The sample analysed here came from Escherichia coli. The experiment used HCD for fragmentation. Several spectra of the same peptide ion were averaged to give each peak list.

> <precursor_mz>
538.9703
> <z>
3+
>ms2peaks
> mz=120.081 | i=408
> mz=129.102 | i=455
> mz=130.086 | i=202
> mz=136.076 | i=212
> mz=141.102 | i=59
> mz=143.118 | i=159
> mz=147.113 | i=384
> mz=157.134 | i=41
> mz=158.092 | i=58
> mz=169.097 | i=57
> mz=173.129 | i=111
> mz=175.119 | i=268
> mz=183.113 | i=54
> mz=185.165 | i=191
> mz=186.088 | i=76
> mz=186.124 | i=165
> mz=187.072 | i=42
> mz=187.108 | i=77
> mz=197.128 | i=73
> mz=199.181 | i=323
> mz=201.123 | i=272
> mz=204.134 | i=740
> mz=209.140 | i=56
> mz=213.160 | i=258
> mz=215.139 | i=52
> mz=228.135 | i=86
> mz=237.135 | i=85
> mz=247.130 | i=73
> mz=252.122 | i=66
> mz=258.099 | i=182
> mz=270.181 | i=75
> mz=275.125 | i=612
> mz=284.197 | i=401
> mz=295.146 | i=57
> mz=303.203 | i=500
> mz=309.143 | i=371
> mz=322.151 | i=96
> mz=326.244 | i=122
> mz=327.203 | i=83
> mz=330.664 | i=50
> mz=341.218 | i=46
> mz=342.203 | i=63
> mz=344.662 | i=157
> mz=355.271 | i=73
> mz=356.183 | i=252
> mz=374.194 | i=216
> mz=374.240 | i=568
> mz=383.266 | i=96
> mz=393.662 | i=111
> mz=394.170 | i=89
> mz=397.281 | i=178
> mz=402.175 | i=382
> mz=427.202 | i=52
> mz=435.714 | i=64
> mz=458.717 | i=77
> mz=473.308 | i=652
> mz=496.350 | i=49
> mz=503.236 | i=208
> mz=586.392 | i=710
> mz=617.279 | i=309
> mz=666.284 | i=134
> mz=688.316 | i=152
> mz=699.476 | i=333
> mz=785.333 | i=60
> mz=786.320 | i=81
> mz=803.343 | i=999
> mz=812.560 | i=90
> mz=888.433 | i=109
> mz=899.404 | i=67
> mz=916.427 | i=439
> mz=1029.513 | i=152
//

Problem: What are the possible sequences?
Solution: HHVENADLLIVAVGK
Match probability: 0.99

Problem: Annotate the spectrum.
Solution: y1-H2O (129.102), y1-NH3 (130.086), y1 (147.113), internal NA-CO (158.092), internal IV-CO (185.165), internal NA (186.088), y2-H2O (186.124), internal AD (187.072), y2-NH3 (187.108), y2 (204.134), internal HV-CO (209.140), internal IV (213.160), internal AVG (228.135), internal HV (237.135), a2 (247.130), b4++ (252.122), internal VAV (270.181), b2 (275.125), internal IVA (284.197), y3 (303.203), b5++ (309.143), internal LIV (326.244), internal VAVG (327.203), internal DLL (342.203), b6++ (344.662), b3-H2O (356.183), b3 (374.194), y4 (374.240), internal IVAV (383.266), b7-NH3++ (393.662), b7-NH3++ 13C (394.170), internal LIVA (397.281), b7++ (402.175), b8++ (458.717), y5 (473.308), b4 (503.236), y6 (586.392), b5 (617.279), b6 (688.316), y7 (699.476), b7-H2O (785.333), b7-NH3 (786.320), b7 (803.343), y8 (812.560), a8 (888.433), b8-NH3 (899.404), b8 (916.427), b9 (1029.513)

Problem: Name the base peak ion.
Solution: m/z 803.343 = b7; the first 7 residues (HHVENAD), charge 1+.

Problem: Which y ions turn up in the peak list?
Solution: y1, y2, y3, y4, y5, y6, y7 and y8.

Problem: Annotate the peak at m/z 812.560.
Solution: That's y8 at m/z 812.560, in other words the last 8 residues (LLIVAVGK), charge 1+.

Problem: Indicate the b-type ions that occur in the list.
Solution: b2, b3, b4, b5, b6, b7, b8 and b9.